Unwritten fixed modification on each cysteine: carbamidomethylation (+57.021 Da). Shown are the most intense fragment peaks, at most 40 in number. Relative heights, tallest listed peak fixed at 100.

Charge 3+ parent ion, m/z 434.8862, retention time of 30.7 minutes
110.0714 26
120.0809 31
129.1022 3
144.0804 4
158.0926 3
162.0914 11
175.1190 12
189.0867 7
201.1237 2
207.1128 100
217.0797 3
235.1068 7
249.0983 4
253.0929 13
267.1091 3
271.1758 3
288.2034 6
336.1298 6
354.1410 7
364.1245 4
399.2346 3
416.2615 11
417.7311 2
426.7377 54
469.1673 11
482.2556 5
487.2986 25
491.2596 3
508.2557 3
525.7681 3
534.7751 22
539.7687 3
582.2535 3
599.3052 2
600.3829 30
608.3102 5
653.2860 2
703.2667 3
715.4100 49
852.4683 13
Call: SFSEHDLAQLR
How sure: 99%
Precursor error: +0.3 ppm
Explained intensity: 93%
Bonds covered: 10 of 10
Peak identities: y1 175.1190, y2 288.2034, y3 416.2615, y4 487.2986, y5 600.3829, y6 715.4100, y7 852.4683, y7^2+ 426.7377, y8^2+ 491.2596, y9^2+ 534.7751, y10^2+ 608.3102, b2 235.1068, b6 703.2667, y1-17 158.0926, y2-17 271.1758, y3-17 399.2346, y7-18^2+ 417.7311, y8-18^2+ 482.2556, y9-18^2+ 525.7681, y10-18^2+ 599.3052, a2 207.1128, int. SE-28 189.0867, int. SE 217.0797, int. EH-18 249.0983, int. HD 253.0929, int. EH 267.1091, int. SEH-18 336.1298, int. SEH 354.1410, int. SEHD 469.1673, H immonium 110.0714, F immonium 120.0809

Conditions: Tandem mass spectra were obtained by HCD. Sample: chemically synthesised peptides.